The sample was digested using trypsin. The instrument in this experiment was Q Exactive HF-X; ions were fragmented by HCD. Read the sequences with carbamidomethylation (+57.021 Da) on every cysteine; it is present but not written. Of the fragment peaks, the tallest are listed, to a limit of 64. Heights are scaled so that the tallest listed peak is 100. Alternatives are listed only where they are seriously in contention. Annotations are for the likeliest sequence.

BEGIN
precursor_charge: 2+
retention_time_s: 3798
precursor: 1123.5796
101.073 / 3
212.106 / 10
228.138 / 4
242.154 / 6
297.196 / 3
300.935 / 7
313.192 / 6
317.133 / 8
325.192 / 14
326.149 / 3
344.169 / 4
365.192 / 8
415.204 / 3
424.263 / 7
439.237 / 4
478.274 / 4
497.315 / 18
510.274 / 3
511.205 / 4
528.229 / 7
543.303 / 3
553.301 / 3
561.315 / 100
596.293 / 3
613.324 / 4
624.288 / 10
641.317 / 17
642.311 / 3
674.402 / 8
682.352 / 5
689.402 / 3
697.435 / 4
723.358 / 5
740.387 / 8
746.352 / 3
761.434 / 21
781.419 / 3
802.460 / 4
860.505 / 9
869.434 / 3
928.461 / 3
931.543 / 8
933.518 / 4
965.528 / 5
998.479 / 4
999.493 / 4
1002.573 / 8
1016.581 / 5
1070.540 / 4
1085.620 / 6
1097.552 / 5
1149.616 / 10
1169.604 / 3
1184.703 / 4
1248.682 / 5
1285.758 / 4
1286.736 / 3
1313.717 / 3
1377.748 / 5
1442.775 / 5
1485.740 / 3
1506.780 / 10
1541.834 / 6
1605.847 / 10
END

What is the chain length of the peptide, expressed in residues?
Its length is 21 residues.

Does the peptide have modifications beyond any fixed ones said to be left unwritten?
Yes; oxidation on M11 and oxidation on M19.

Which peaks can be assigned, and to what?
212.106 → NP internal
228.138 → NI internal
242.154 → AAV internal
317.133 → b3
325.192 → PNI internal
326.149 → NPN internal
344.169 → PVM[Oxidation] internal
365.192 → y3
415.204 → PVM[Oxidation]A internal
424.263 → PNIV internal
439.237 → NPNI internal
497.315 → y5-CH4SO
511.205 → b5-NH3
528.229 → b5
561.315 → y5
613.324 → a6
624.288 → b6-NH3
641.317 → b6
674.402 → y6
682.352 → PNIVEE internal
697.435 → y7-CH4SO
723.358 → b7-NH3
740.387 → b7
761.434 → y7
860.505 → y8
869.434 → b8
931.543 → y9
933.518 → y18-CH4SO^2
965.528 → y18^2
998.479 → b9
1002.573 → y10
1085.620 → y11-CH4SO
1097.552 → b10
1149.616 → y11
1248.682 → y12
1442.775 → y14-CH4SO
1485.740 → b14
1506.780 → y14
1605.847 → y15

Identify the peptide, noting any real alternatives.
MANPNIVEEVM[Oxidation]AAVSIPVM[Oxidation]AK - 99%

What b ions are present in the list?
b3, b5, b6, b7, b8, b9, b10 and b14.